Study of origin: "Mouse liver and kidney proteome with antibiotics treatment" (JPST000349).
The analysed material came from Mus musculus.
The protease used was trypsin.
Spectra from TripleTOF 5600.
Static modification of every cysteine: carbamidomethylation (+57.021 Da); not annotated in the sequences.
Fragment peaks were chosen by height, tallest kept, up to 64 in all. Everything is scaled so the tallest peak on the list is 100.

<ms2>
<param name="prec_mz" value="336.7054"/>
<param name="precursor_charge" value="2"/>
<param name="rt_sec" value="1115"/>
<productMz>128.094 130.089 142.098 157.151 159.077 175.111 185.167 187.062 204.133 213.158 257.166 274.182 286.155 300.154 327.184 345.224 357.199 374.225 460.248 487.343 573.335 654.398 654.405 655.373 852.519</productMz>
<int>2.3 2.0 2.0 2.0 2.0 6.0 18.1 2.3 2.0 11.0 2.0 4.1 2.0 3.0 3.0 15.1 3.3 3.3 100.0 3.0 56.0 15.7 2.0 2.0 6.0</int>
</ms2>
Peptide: VIQGAGK
Est. probability: 0.80
Also possible: none close
Matched peaks:
185.167	a2
204.133	y2
213.158	b2
460.248	y5
573.335	y6